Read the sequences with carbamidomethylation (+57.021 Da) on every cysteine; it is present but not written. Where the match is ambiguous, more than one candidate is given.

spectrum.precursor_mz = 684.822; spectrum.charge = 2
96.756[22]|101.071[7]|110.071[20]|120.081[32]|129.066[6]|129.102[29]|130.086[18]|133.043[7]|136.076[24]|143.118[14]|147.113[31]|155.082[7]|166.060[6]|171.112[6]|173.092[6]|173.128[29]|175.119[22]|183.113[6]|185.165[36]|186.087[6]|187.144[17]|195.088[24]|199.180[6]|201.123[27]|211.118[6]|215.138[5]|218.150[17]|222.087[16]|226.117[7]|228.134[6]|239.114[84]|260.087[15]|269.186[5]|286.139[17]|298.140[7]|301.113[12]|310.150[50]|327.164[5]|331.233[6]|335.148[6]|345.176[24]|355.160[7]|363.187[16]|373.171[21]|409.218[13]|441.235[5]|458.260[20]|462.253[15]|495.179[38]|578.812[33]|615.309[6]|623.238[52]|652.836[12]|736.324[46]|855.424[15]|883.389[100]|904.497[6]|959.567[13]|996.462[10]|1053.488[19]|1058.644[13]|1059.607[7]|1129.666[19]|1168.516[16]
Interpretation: LSDGLFLQCCR
Reliability: 0.99
Formula: C57H93N17O18S2
Intensity explained: 43%
From protein: Isopropylmalate dehydrogenase-like domain-containing protein (TRIADDRAFT_31316, B3S973)
Precursor neutral mass: 1367.629 Da
Order taken from the database: L1-S2
Peaks accounted for:
96.756[22] "?"|101.071[7] "Imm-Q"|110.071[20] "?"|120.081[32] "Imm-F"|129.066[6] "?"|129.102[29] "?"|130.086[18] "?"|133.043[7] "Imm-C(cam)"|136.076[24] "?"|143.118[14] "?"|147.113[31] "?"|155.082[7] "?"|166.060[6] "?"|171.112[6] "?"|173.092[6] "?"|173.128[29] "a2"|175.119[22] "y1"|183.113[6] "b2-H2O"|185.165[36] "?"|186.087[6] "?"|187.144[17] "?"|195.088[24] "?"|199.180[6] "?"|201.123[27] "b2"|211.118[6] "?"|215.138[5] "?"|218.150[17] "?"|222.087[16] "?"|226.117[7] "?"|228.134[6] "?"|239.114[84] "?"|260.087[15] "internal SDG"|269.186[5] "?"|286.139[17] "internal DGL"|298.140[7] "b3-H2O"|301.113[12] "?"|310.150[50] "?"|327.164[5] "?"|331.233[6] "?"|335.148[6] "y2"|345.176[24] "a4"|355.160[7] "b4-H2O"|363.187[16] "?"|373.171[21] "b4"|409.218[13] "?"|441.235[5] "?"|458.260[20] "?"|462.253[15] "?"|495.179[38] "y3"|578.812[33] "?"|615.309[6] "b6-H2O"|623.238[52] "y4"|652.836[12] "?"|736.324[46] "y5"|855.424[15] "?"|883.389[100] "y6"|904.497[6] "?"|959.567[13] "?"|996.462[10] "y7"|1053.488[19] "y8"|1058.644[13] "?"|1059.607[7] "?"|1129.666[19] "?"|1168.516[16] "y9"
Probable co-eluting peptide: AGGDTIM[Oxidation]FVVTDK, 2+, precursor 685.34. Ions: b2 129.066, y1 147.113, b3 186.087, b4 301.113, y3 363.187, y4 462.253, y7 855.424

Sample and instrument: Organism of origin: Trichoplax sp. H2. Sample conditions: material: whole animals. Proteins were subjected to digestion with trypsin. Fragmentation: HCD; instrument: Q Exactive.